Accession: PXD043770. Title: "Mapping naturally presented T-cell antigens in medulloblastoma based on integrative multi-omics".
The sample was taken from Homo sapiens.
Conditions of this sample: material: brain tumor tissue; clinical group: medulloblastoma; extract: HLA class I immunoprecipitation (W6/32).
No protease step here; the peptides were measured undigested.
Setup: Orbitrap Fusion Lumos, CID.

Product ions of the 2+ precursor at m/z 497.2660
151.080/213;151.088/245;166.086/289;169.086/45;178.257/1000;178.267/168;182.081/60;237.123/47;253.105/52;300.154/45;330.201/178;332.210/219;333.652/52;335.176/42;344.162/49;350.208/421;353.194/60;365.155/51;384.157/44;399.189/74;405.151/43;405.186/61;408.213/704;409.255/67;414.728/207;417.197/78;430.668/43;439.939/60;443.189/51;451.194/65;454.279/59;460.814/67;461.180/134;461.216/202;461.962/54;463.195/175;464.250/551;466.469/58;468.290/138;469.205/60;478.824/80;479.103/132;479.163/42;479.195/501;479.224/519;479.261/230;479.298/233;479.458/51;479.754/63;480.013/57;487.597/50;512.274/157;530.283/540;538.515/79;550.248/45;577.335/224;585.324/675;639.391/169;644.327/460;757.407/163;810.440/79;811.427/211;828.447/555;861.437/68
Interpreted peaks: 166.086 is y1; 237.123 is y2; 350.208 is y3; 399.189 is b4-H2O; 417.197 is b4; 464.250 is y4; 512.274 is b5-H2O; 530.283 is b5; 577.335 is y5; 644.327 is b6; 757.407 is b7; 810.440 is b8-H2O; 811.427 is b8-NH3; 828.447 is b8
ID: SETVLNLAF
Estimated confidence: 0.99
Could also be: none in contention
Precursor mass error: -0.4 ppm
Explained intensity: 33%
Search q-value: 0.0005
Source protein: Anaphase-promoting complex subunit 5 (ANAPC5, Q9UJX4)
Taxon: Homo sapiens
Residues whose order the peaks leave open: S1-V4